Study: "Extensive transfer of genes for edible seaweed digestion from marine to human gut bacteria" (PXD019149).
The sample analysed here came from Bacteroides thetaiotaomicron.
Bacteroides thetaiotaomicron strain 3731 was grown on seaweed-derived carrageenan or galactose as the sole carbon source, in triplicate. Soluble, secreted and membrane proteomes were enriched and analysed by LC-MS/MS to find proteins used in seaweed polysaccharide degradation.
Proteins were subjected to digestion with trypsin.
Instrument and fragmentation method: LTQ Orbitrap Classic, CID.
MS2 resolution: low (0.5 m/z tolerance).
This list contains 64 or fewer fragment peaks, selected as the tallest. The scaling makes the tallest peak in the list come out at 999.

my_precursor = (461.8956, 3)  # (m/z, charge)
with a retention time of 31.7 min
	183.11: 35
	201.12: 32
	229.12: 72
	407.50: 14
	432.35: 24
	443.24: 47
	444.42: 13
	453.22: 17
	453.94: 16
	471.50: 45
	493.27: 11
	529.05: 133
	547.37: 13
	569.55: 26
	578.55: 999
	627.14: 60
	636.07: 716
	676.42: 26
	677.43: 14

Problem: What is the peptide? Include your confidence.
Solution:
- IDVDQHEDLATK - almost certain

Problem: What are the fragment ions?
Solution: a2 = 201.12, b2 = 229.12, y4 = 432.35, b4 = 443.24, b4 13C = 444.42, y8²⁺ = 471.50, y9²⁺ = 529.05, y5 = 547.37, y10²⁺ = 578.55, y11²⁺ = 636.07, y6 = 676.42, y6 13C = 677.43

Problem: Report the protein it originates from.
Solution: Thioredoxin (ERS852557_01063, A0A174P8T7), residues 49 to 60; it is shared, with other genes numbering 1.

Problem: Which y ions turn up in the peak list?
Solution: y4, y5, y6, y8, y9, y10 and y11.

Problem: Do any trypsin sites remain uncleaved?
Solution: There are none.